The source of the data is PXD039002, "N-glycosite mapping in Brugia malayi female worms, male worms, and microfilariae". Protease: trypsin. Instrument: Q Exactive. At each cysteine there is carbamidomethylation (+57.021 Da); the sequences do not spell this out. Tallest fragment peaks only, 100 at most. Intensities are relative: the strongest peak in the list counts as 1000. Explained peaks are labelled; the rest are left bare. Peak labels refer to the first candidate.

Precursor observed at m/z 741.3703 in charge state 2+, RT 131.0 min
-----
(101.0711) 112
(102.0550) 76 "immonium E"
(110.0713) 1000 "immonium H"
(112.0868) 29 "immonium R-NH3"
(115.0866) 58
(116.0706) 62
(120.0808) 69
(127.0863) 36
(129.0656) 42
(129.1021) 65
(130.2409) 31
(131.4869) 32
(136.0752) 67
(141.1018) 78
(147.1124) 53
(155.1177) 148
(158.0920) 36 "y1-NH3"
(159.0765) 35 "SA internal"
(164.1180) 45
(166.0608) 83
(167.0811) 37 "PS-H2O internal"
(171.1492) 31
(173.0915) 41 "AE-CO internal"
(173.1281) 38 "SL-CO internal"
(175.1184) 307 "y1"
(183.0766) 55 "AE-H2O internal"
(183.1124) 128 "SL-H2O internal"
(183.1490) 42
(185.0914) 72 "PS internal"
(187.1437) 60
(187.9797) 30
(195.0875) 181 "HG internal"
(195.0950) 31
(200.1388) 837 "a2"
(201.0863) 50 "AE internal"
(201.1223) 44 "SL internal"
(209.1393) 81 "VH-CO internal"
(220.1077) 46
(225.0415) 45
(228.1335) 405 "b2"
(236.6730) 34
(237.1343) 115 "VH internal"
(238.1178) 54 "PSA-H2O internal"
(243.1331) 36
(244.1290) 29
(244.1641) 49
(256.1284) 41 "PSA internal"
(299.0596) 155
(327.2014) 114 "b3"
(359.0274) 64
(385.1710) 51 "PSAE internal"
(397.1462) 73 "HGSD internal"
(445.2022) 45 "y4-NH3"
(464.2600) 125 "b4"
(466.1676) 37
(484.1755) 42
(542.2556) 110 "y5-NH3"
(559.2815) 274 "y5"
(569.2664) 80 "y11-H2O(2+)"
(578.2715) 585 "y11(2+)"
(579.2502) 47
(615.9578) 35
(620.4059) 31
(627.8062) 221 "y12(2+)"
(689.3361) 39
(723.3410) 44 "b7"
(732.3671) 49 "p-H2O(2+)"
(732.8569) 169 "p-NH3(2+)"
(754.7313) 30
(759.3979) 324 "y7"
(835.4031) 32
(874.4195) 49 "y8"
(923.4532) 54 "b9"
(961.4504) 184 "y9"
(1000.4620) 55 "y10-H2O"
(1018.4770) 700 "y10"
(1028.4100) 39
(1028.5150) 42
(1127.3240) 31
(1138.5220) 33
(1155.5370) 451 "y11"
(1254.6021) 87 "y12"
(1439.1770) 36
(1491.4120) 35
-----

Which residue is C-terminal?
Residue: arginine (R).

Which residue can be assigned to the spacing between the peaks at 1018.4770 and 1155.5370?
The spacing comes out at 137.0600. That corresponds to histidine (H), residue mass 137.0589.

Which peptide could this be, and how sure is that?
NIVHGSDSLPSAER
How sure: 0.99

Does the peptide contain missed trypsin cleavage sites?
None.

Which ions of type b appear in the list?
b2, b3, b4, b7 and b9.

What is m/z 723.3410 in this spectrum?
For m/z 723.3410, the assignment is b7: the first 7 residues (NIVHGSD), charge 1+.

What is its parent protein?
Nucleoside diphosphate kinase (NDK, P48817), residues 116 to 129 (shared; other genes: 1).